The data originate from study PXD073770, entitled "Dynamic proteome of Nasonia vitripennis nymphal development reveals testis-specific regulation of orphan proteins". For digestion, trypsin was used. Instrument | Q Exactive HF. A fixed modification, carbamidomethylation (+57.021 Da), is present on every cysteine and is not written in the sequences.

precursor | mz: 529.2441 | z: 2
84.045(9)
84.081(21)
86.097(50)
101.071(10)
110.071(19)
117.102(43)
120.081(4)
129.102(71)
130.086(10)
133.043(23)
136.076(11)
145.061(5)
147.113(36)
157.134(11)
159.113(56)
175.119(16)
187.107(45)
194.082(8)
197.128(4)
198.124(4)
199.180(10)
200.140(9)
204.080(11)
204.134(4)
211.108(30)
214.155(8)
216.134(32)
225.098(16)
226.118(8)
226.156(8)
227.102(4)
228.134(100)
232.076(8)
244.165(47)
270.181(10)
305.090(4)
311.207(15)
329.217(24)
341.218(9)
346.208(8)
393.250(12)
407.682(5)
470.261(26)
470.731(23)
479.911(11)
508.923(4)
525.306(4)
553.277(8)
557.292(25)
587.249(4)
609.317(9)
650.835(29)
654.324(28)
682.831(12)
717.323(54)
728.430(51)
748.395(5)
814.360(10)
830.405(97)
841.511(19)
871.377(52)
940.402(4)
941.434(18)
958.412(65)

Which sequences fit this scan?
VSGCTCFVK
How sure: 0.99

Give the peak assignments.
[(84.081, "imm. K-NH3"), (120.081, "imm. F"), (129.102, "y1-H2O"), (130.086, "y1-NH3"), (133.043, "imm. C(cam)"), (147.113, "y1"), (159.113, "a2"), (187.107, "b2"), (216.134, "a3"), (226.118, "b3-H2O"), (305.090, "internal SGC"), (393.250, "y3"), (407.682, "y6++"), (553.277, "y4"), (654.324, "y5"), (814.360, "y6"), (871.377, "y7"), (940.402, "y8-H2O"), (958.412, "y8")]
Likely interfering peptide: VQICSPEPK/2 at m/z 529.27, with b2 228.134, y2 244.165, b3 341.218, y4 470.261, y5 557.292, y6 717.323, y7 830.405